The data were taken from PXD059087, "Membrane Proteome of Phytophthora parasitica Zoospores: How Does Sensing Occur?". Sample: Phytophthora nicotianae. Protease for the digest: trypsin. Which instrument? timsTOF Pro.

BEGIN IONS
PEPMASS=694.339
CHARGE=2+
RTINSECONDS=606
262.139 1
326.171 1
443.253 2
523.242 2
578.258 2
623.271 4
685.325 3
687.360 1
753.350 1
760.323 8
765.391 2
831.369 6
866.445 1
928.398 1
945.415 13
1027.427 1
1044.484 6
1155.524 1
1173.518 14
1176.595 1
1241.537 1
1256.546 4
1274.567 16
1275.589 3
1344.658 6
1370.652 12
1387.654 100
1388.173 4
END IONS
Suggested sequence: LTEVNAHTEMDK (prob. 0.90)
Mods: none | Calculated monoisotopic mass: 1386.6449 Da | Residues whose order the peaks leave open: E9-M10
Annotation: 262.14 (y2) | 623.27 (y5) | 760.32 (y6) | 831.37 (y7) | 945.42 (y8) | 1044.48 (y9) | 1173.52 (y10) | 1274.57 (y11) | 443.25 (b4) | 765.39 (b7) | 866.45 (b8) | 1241.54 (b11) | 928.40 (y8-NH3) | 1155.52 (y10-H2O) | 578.26 (y10-H2O++) | 1256.55 (y11-H2O) | 326.17 (b3-H2O) | 685.33 (precursor-H2O++) | 1387.65 (precursor)